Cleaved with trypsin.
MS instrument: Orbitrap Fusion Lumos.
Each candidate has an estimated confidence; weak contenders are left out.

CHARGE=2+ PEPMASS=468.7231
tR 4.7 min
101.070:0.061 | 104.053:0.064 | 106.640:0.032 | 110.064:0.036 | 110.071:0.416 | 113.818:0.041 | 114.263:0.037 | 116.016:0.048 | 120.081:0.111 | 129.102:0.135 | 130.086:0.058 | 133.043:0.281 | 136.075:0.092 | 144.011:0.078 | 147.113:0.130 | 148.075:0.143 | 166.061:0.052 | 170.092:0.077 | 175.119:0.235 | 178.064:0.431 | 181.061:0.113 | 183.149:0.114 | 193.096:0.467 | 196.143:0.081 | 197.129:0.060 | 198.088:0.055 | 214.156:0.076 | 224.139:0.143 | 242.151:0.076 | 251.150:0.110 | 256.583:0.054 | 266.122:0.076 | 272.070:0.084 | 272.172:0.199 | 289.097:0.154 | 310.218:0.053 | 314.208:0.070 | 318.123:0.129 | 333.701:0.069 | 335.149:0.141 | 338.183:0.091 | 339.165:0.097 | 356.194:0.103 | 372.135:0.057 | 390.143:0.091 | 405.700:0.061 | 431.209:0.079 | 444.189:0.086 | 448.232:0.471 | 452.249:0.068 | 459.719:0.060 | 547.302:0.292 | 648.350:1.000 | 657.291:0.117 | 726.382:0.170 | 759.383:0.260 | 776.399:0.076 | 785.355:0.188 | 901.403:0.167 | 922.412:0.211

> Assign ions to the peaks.
648.350 y5; 448.232 y3; 547.302 y4; 133.043 a1; 759.383 y6-NH3; 175.119 y1; 289.097 b2; 335.149 y2; 318.123 y2-NH3; 390.143 b3; 272.070 b2-NH3; 431.209 y3-NH3; 776.399 y6; 314.208 internal TVL; 101.070 imm. Q; 459.719 parent-H2O^2; 372.135 b3-H2O

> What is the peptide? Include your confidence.
C(+57.02)QTVLC(+57.02)R
ID confidence: firm, 99%